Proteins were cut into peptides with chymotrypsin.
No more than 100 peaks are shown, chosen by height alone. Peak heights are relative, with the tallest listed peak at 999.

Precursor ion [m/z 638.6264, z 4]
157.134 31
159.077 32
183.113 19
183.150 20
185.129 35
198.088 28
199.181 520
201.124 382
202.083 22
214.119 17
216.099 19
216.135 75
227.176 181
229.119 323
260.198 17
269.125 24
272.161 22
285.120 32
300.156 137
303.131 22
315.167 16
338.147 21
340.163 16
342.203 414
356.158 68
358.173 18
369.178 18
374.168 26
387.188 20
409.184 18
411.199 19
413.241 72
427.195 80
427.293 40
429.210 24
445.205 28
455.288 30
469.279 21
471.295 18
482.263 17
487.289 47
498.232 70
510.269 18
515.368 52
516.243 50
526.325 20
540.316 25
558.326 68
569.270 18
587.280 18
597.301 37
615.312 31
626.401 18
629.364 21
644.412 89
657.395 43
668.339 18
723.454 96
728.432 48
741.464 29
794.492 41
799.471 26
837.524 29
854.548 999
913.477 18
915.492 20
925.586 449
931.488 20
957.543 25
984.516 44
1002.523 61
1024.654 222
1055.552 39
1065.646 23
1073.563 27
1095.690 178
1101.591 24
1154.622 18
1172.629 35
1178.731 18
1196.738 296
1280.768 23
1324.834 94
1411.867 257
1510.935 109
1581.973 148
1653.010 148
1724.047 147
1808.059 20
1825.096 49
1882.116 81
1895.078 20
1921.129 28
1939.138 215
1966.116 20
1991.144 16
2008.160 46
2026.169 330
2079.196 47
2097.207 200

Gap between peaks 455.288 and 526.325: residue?
For a gap of 71.037, the match is alanine (A), with residue mass 71.037.

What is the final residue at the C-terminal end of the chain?
Leucine or isoleucine, symbol L/I.

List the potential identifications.
1. LIDLASGGTAAAVSKTAVAPIERVKL (0.99)

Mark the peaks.
157.134 is internal LA-28; 159.077 is internal AS; 185.129 is internal LA; 198.088 is internal ASG-18; 199.181 is a2; 201.124 is internal ID-28; 202.083 is internal SGG; 214.119 is internal AAA; 216.099 is internal ASG; 216.135 is internal SK; 227.176 is b2; 229.119 is internal ID; 260.198 is y2; 272.161 is internal LAS; 300.156 is internal DLA; 303.131 is internal SGGT; 315.167 is internal TAAA; 342.203 is b3; 387.188 is internal DLAS; 413.241 is internal IDLA; 427.293 is a4; 455.288 is b4; 471.295 is y13^3+; 515.368 is y4; 526.325 is b5; 626.401 is y5-18; 644.412 is y5; 723.454 is internal PIERVK; 837.524 is y7-17; 854.548 is y7; 925.586 is y8; 1024.654 is y9; 1095.690 is y10; 1178.731 is y11-18; 1196.738 is y11; 1324.834 is y12; 1411.867 is y13; 1510.935 is y14; 1581.973 is y15; 1653.010 is y16; 1724.047 is y17; 1808.059 is y18-17; 1825.096 is y18; 1882.116 is y19; 1921.129 is y20-18; 1939.138 is y20; 2008.160 is y21-18; 2026.169 is y21; 2079.196 is y22-18; 2097.207 is y22